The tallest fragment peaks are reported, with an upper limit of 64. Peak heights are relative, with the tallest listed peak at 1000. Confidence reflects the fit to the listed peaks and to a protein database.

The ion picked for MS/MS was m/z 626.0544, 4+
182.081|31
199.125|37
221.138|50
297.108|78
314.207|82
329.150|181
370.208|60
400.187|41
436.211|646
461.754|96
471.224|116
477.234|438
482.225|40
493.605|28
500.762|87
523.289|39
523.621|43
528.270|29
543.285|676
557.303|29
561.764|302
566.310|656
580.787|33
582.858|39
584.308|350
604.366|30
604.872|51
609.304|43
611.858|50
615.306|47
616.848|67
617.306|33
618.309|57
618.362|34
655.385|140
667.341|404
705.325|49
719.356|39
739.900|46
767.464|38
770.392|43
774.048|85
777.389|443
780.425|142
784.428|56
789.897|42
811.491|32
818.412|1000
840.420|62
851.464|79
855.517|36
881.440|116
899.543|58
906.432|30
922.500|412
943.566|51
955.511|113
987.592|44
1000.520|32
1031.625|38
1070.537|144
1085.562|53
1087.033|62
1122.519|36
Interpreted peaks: 329.150 (y2) | 1087.033 (b23²⁺) | 784.428 (b17²⁺) | 739.900 (b16-H2O²⁺) | 182.081 (y1)
Top candidate: VVDARSDAVAAIAASVAANDM[Oxidation]TGFY (60%); alternatively other (40%)
Measured neutral mass: 2500.188 Da

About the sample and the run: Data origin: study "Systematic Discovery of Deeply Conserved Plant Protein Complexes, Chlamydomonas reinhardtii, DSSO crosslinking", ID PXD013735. Taxon: Chlamydomonas reinhardtii. Sample conditions: run type: fraction series; strain: UTEX 90; material: whole-cell native extract; treatment: DSSO crosslinking (0.5 mM, 1 hour); extract: size exclusion chromatography fraction of native extract; fraction: SEC fraction 14. The digest was prepared with chymotrypsin. The instrument in this experiment was Orbitrap Fusion Lumos; ions were fragmented by CID.